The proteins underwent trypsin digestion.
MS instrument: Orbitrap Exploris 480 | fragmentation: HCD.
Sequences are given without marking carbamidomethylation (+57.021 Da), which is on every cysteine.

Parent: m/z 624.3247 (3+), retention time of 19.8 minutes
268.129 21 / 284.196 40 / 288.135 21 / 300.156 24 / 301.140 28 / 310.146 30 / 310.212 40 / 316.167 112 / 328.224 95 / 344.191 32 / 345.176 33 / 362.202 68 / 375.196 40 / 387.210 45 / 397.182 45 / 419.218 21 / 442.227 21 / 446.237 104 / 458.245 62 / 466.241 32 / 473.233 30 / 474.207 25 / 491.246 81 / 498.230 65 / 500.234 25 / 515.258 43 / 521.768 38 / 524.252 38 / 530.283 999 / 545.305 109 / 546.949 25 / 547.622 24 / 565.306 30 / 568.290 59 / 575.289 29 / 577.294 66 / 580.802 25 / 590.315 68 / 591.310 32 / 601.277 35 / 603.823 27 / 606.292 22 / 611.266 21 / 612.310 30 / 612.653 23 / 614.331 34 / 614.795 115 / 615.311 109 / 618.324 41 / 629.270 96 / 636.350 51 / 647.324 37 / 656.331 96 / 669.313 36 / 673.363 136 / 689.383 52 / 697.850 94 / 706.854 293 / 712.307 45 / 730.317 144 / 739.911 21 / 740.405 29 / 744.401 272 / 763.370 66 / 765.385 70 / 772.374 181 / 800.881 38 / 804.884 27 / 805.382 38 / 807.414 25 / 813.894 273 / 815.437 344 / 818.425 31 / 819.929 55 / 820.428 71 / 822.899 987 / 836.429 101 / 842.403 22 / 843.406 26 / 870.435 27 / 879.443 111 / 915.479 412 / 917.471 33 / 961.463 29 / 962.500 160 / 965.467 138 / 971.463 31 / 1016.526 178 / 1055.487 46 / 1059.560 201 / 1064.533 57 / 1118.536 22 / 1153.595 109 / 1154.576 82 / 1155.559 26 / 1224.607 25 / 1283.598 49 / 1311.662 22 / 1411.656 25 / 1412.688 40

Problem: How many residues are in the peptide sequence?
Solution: It has 17 residues.

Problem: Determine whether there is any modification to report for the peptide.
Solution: No reportable modification.

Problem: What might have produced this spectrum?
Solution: LITMTSAHTPEVVEQSK
Estimated confidence: very high, 99%

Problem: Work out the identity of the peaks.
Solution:
| m/z | ion |
|---|---|
| 362.202 | y3 |
| 491.246 | y4 |
| 590.315 | y5 |
| 689.383 | y6 |
| 818.425 | y7 |
| 915.479 | y8 |
| 458.245 | y8^2+ |
| 1016.526 | y9 |
| 1153.595 | y10 |
| 577.294 | y10^2+ |
| 1311.662 | y12 |
| 656.331 | y12^2+ |
| 706.854 | y13^2+ |
| 772.374 | y14^2+ |
| 822.899 | y15^2+ |
| 879.443 | y16^2+ |
| 328.224 | b3 |
| 344.191 | y3-18 |
| 345.176 | y3-17 |
| 473.233 | y4-18 |
| 568.290 | y10-18^2+ |
| 647.324 | y12-18^2+ |
| 697.850 | y13-18^2+ |
| 763.370 | y14-18^2+ |
| 813.894 | y15-18^2+ |
| 870.435 | y16-18^2+ |
| 310.212 | b3-18 |
| 419.218 | b8-18^2+ |
| 618.324 | p-18^3+ |
| 397.182 | internal TSAH |
Probable co-eluting peptide: ALVEAEAVYQR, charge 2, m/z 624.83; its peaks: b3 284.196, y3 466.241, y4 565.306, y5 636.350, y6 765.385, y7 836.429, y8 965.467, y9 1064.533